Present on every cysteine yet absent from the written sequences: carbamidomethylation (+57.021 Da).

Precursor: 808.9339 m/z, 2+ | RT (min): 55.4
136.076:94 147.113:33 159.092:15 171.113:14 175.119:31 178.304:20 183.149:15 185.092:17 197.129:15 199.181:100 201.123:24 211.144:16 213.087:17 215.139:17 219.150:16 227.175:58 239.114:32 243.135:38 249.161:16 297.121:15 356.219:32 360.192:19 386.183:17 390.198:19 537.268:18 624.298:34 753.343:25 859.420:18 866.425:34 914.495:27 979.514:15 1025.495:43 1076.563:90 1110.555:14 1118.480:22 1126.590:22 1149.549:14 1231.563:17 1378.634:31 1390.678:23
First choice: IIEANPLLESFGN(+0.98)AK (prob. 0.45); or ILEANPLLESFGN(+0.98)AK (prob. 0.45)
Neutral mass: 1615.853 Da
Interpreted peaks under the best match: 147.113 is y1; 183.149 is internal PL-CO; 199.181 is a2; 201.123 is y2-NH3; 211.144 is internal PL; 215.139 is internal IE-CO; 227.175 is b2; 243.135 is internal IE; 356.219 is b3; 390.198 is y4; 537.268 is y5; 624.298 is y6; 753.343 is y7; 866.425 is y8; 979.514 is y9; 1076.563 is y10; 1390.678 is y13

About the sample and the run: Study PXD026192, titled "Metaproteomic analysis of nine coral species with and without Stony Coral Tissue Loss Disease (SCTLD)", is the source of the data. The sample: organism: Pseudodiploria clivosa; material: coral nubbin (tissue with skeleton). Digestion was done with trypsin. These spectra were measured on Orbitrap Fusion Lumos.